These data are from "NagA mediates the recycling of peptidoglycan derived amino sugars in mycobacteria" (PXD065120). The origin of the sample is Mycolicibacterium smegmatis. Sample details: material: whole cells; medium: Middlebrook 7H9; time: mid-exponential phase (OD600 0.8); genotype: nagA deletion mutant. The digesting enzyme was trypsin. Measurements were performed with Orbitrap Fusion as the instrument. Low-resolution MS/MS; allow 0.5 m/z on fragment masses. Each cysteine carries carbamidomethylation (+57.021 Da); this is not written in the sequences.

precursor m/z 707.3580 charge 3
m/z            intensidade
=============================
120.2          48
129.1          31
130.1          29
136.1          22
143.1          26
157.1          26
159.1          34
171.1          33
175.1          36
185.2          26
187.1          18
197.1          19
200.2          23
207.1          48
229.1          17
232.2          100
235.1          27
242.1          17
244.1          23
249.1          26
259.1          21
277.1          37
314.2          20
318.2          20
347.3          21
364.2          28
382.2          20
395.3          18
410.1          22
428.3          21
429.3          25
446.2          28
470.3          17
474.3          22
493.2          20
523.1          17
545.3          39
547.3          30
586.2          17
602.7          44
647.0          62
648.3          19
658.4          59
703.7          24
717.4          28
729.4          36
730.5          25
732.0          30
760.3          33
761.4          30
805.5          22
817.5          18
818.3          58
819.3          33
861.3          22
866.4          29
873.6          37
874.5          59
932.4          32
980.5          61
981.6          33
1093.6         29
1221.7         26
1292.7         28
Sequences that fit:
1) FSFEM(ox)GIAQLGGHAIVVDGR [very strong]
Mods: oxidation on M5 | Chemical formula: C94H146N26O28S | Theoretical neutral mass: 2119.0521 Da | Matched intensity: 49% | Bonds covered: 16 of 19 | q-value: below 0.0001 | Source protein: Ornithine carbamoyltransferase (argF, A0QYS8) | Taxon: Mycolicibacterium smegmatis | Precursor neutral mass: 2119.052 Da
Peak labels: imm F (120.2), y1-H2O (157.1), y1 (175.1), a2 (207.1), y2 (232.2), b2 (235.1), y3 (347.3), b3-H2O (364.2), b3 (382.2), y4-H2O (428.3), y4-NH3 (429.3), y4 (446.2), b4-H2O (493.2), y5 (545.3), y11²⁺ (547.3), y13²⁺ (647.0), y6 (658.4), y14²⁺ (703.7), y7 (729.4), b14²⁺ or y15²⁺ (732.0), y16²⁺ (805.5), y8 (866.4), y10 (980.5), y10 iso1 (981.6), y11 (1093.6), y12 (1221.7), y13 (1292.7)